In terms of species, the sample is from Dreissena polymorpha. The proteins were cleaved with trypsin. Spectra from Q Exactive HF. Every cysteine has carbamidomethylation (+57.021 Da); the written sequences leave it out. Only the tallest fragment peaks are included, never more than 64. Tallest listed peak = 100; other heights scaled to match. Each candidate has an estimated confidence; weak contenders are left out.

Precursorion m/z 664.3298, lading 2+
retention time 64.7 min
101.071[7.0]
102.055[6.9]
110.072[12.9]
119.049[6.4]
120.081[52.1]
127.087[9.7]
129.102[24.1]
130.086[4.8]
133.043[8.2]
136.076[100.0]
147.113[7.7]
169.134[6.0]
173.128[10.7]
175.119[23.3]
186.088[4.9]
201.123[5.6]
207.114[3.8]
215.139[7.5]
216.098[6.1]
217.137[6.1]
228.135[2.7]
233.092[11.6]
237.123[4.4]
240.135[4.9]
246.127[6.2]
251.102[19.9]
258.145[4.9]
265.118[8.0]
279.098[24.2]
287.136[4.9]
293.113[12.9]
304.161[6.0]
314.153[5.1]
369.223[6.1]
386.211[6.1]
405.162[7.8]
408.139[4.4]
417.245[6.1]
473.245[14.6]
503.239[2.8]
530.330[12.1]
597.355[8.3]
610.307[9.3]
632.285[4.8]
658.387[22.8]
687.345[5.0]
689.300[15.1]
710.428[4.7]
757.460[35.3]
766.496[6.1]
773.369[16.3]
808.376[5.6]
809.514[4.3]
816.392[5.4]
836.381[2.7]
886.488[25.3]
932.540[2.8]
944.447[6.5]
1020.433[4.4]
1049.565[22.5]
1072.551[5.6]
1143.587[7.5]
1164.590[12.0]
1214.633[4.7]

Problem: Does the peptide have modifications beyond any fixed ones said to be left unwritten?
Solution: None.

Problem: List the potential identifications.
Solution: YDYEVQLLER
Confidence in the match: 0.99
Close rivals: nothing close

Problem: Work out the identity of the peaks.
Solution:
  101.071 imm Q
  102.055 imm E
  136.076 imm Y
  175.119 y1
  228.135 int. VQ
  251.102 a2
  265.118 int. YE-CO
  279.098 b2
  287.136 y2-NH3
  293.113 int. YE
  304.161 y2
  408.139 int. DYE
  417.245 y3
  530.330 y4
  658.387 y5
  757.460 y6
  1049.565 y8
  1164.590 y9

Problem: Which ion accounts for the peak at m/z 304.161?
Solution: m/z 304.161 is labelled y2, which refers to the last 2 residues (ER), charge 1+.

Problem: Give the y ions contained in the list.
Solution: y1, y2, y3, y4, y5, y6, y8 and y9.

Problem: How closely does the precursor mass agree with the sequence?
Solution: Expected m/z 664.3301; deviation -0.4 ppm.